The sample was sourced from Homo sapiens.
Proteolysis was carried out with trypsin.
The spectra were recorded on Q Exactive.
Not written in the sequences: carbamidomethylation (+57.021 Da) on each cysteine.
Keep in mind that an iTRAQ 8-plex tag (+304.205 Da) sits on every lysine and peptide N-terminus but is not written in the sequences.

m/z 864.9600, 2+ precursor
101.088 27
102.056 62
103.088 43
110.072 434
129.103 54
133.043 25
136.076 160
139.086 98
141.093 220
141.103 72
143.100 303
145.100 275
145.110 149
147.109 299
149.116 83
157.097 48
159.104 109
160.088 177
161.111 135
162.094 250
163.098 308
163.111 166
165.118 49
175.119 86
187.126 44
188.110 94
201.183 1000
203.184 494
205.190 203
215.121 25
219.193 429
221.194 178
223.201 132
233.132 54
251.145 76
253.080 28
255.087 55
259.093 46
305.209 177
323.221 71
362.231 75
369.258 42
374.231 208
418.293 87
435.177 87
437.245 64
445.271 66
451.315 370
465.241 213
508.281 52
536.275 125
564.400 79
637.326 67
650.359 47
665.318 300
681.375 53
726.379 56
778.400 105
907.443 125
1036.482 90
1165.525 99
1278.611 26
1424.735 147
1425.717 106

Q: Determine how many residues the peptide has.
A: Residues: 9.

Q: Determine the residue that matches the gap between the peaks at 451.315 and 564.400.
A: Gap 113.085: leucine or isoleucine (L/I), residue mass 113.084.

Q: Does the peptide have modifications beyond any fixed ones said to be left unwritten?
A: None.

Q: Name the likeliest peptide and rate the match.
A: CAELEEELK
Estimated probability: 0.90

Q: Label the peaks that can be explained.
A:
102.056 immonium E
133.043 immonium C(cam)
305.209 tag ion
437.245 a1
451.315 y1
465.241 b1
508.281 a2
536.275 b2
564.400 y2
637.326 a3
665.318 b3
778.400 b4
907.443 b5
1036.482 b6
1165.525 b7
1278.611 b8

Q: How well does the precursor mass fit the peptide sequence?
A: Theoretical m/z = 864.9685, thus error = -9.9 ppm.

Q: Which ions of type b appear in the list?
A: b1, b2, b3, b4, b5, b6, b7 and b8.